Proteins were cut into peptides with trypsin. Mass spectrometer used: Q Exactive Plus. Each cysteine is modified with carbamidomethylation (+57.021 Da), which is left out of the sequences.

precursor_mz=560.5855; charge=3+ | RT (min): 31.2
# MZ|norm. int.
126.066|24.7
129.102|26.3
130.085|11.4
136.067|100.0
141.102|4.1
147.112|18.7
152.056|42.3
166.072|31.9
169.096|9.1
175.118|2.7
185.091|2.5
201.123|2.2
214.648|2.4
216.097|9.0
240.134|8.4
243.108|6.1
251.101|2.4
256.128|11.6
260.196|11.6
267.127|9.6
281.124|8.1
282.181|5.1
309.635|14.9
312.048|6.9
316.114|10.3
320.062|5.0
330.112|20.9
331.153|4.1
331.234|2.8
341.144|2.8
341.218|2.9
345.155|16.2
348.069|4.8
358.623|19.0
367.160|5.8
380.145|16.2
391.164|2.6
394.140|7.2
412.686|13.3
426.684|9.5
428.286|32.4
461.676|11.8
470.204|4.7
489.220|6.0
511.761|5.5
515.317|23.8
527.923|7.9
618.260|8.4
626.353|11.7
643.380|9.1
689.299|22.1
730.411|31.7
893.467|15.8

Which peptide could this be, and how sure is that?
{"[-17.0265]-QKS[+79.9663]DHGAYSQSPAIK": "99%"}

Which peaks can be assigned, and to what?
129.102 y1-H2O, 130.085 y1-NH3, 141.102 int PA-CO, 147.112 y1, 169.096 int PA, 185.091 int SP, 214.648 y4 2+, 216.097 int SQ, 240.134 b2, 251.101 int YS, 256.128 int SPA, 260.196 y2, 281.124 b5-H3PO4 2+, 282.181 int PAI, 309.635 b6-H3PO4 2+, 330.112 b5 2+, 331.234 y3, 345.155 b7-H3PO4 2+, 358.623 b6 2+, 394.140 b7 2+, 426.684 b8-H3PO4 2+, 428.286 y4, 470.204 b9-H3PO4 2+, 515.317 y5, 527.923 precursor-H3PO4 3+, 618.260 b6-H3PO4, 626.353 y6-NH3, 643.380 y6, 689.299 b7-H3PO4, 730.411 y7, 893.467 y8